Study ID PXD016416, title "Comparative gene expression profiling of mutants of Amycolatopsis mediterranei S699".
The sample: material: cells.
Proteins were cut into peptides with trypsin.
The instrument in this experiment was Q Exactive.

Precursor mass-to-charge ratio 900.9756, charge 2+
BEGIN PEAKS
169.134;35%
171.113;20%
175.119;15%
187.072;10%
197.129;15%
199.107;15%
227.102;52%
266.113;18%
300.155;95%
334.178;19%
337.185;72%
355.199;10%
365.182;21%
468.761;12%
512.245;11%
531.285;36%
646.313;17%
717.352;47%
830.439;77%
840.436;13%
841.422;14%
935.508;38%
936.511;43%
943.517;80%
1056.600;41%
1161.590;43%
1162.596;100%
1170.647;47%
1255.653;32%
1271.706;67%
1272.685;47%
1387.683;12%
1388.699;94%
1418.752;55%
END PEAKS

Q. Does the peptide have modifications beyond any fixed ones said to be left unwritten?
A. None.

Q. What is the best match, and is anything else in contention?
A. EGPVFTNLLLADEINR (confidence 0.99)

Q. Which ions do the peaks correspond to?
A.
- 169.134: internal PV-CO
- 175.119: y1
- 187.072: b2
- 197.129: internal PV
- 266.113: b3-H2O
- 300.155: internal LAD
- 365.182: b4-H2O
- 512.245: b5-H2O
- 531.285: y4
- 646.313: y5
- 717.352: y6
- 830.439: y7
- 840.436: b8-H2O
- 841.422: b8-NH3
- 943.517: y8
- 1056.600: y9
- 1170.647: y10
- 1271.706: y11
- 1418.752: y12

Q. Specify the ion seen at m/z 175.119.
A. The ion y1 gives the peak at m/z 175.119; it corresponds to the last residue (R), charge 1+.

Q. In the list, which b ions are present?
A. b2.

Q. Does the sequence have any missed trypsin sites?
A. Count: 0.